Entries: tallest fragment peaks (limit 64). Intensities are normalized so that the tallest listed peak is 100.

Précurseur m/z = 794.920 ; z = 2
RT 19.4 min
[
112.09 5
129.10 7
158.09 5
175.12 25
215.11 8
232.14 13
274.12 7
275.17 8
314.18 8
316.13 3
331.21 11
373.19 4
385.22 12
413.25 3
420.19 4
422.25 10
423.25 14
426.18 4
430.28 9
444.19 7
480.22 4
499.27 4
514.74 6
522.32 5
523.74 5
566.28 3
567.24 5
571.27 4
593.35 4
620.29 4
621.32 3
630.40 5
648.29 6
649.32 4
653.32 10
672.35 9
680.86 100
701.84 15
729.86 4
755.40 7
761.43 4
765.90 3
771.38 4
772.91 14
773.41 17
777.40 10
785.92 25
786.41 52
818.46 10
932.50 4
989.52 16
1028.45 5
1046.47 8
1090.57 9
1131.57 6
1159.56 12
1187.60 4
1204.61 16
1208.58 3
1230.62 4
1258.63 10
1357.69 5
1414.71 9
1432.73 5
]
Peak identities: y1 at 175.12, y2 at 232.14, y3 at 331.21, y4 at 430.28, y7 at 761.43, y8 at 818.46, y9 at 932.50, y10 at 989.52, y11 at 1090.57, y12 at 1204.61, y13²⁺ at 680.86, b3 at 385.22, b4 at 499.27, b7 at 771.38, b10 at 1046.47, b10²⁺ at 523.74, b11 at 1159.56, b12 at 1258.63, b13 at 1357.69, b14 at 1414.71, y1-NH3 at 158.09, y2-NH3 at 215.11, y3-NH3 at 314.18, y4-NH3 at 413.25, y12-NH3 at 1187.60, y13-NH3²⁺ at 672.35, y14-NH3²⁺ at 729.86, b10-H2O at 1028.45, b10-H2O²⁺ at 514.74, b11-H2O²⁺ at 571.27, precursor-H2O²⁺ at 785.92, imm(R-NH3) at 112.09
Proposed peptide: LDRNTGNGMSIVVGR
Conf.: secure
Competing matches: none in contention
Mods: none | Formula: C64H113N23O22S | Matched intensity: 59% | Backbone bonds with an ion: 12 of 14 | From protein: Aspartate-semialdehyde dehydrogenase (asd, Q6LXG0) | Position in protein: 296-310 | Precursor neutral mass: 1587.825 Da

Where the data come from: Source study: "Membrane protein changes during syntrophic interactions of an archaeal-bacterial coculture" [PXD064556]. Species in the dataset: Nitratidesulfovibrio vulgaris str. Hildenborough and Methanococcus maripaludis S2. Recorded for this sample: material: whole cells; medium: CCMA medium, anaerobic, 37 °C; time: stationary phase. Peptides were produced with trypsin as the protease. Instrument: Orbitrap Exploris 480, HCD.